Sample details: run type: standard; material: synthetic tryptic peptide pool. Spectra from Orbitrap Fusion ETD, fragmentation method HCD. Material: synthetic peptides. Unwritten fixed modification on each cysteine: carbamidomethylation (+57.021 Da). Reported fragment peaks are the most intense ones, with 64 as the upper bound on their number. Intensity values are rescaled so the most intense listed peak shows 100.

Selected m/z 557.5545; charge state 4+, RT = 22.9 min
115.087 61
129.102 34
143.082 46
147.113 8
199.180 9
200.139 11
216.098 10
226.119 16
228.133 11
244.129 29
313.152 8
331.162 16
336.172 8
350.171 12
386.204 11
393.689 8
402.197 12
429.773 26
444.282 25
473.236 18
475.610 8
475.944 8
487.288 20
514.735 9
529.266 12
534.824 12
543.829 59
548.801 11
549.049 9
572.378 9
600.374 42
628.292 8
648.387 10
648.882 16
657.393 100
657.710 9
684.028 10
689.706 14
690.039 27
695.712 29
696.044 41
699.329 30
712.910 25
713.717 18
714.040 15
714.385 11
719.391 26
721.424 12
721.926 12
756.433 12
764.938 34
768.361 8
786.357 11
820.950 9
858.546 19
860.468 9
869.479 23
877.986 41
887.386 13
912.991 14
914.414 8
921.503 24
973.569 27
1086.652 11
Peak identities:
115.09 → a(2)
129.10 → y(1)-18
143.08 → b(2)
147.11 → y(1)
200.14 → int NL-28
216.10 → int SQ
228.13 → int NL
244.13 → int DK
313.15 → int DKS-18
331.16 → int DKS
350.17 → b(7)^2
386.20 → b(4)
393.69 → b(8)^2
402.20 → int ADKS
429.77 → y(8)^2
444.28 → y(4)
473.24 → b(5)
487.29 → y(9)^2
514.74 → b(10)^2
534.82 → y(10)-18^2
543.83 → y(10)^2
572.38 → y(5)
600.37 → y(11)^2
648.39 → y(12)-18^2
648.88 → y(12)-17^2
657.39 → y(12)^2
695.71 → y(19)^3
696.04 → y(19)^3+i
699.33 → b(7)
712.91 → y(13)-17^2
719.39 → y(20)^3
721.42 → y(13)^2
721.93 → y(13)^2+i
756.43 → y(14)-17^2
764.94 → y(14)^2
786.36 → b(8)
820.95 → y(15)-17^2
858.55 → y(8)
869.48 → y(16)-17^2
877.99 → y(16)^2
912.99 → y(17)-17^2
914.41 → b(9)
921.50 → y(17)^2
973.57 → y(9)
1086.65 → y(10)
Proposed peptides:
#1 AADKSPESQNLIDGTKKPSLK [99%]
Molecular formula: C95H163N27O34 | Observed mass: 2226.189 Da